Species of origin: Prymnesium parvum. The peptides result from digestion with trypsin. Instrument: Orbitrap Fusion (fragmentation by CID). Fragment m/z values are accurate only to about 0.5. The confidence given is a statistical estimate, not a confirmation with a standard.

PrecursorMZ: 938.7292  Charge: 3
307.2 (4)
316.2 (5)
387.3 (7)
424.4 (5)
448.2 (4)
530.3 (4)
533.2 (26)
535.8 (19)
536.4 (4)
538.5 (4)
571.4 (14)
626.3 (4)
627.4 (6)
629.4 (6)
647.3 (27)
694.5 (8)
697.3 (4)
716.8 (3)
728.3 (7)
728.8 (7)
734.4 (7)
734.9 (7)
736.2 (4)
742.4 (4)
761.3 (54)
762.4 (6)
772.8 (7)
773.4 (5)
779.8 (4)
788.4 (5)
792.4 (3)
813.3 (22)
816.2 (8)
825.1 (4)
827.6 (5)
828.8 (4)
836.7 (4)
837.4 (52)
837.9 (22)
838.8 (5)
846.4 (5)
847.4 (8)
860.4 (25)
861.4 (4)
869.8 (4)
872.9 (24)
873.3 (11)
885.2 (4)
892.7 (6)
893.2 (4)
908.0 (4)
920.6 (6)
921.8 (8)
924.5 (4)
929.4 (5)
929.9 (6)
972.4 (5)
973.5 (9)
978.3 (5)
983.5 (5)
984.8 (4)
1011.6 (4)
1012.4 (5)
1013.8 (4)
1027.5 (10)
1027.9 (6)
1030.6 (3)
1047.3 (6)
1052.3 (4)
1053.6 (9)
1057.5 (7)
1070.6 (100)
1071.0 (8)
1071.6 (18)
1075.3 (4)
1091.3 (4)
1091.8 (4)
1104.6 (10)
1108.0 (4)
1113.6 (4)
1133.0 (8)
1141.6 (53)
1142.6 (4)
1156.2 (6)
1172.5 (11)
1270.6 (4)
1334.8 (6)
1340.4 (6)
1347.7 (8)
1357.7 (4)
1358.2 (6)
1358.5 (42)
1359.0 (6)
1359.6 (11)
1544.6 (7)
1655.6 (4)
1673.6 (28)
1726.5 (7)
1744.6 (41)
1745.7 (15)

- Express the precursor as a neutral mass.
  Computed: 2813.166 Da. Method: (m/z − 1.00728) × 3.

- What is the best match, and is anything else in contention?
  IPDDWDADEDGEWEAPLVNNPEC(+57.02)K
Est. probability: 99%
Could also be: none

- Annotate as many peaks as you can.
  {"307.2": "y2", "533.2": "y4", "535.8": "y9++", "571.4": "y10++", "627.4": "b5", "629.4": "y5-H2O", "647.3": "y5", "728.8": "y12++", "742.4": "b6", "761.3": "y6", "762.4": "y6 M+1", "772.8": "b13++", "813.3": "b7", "837.4": "b14++", "860.4": "y7", "861.4": "y7 M+1", "872.9": "b15++", "921.8": "b16++", "973.5": "y8", "1027.5": "b18++", "1053.6": "y9-NH3", "1057.5": "b9", "1070.6": "y9", "1141.6": "y10", "1142.6": "y10 M+1", "1172.5": "b10", "1270.6": "y11", "1358.5": "b12", "1544.6": "b13", "1673.6": "b14", "1744.6": "b15", "1745.7": "b15 M+1"}

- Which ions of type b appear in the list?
  b5, b6, b7, b9, b10, b12, b13, b14, b15, b16 and b18.

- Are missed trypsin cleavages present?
  Missed cleavages: none.

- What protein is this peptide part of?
  Calnexin (AB1Y20_007633, A0AB34IVY3), residues 306 to 329.

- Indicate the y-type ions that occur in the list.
  y2, y4, y5, y6, y7, y8, y9, y10, y11 and y12.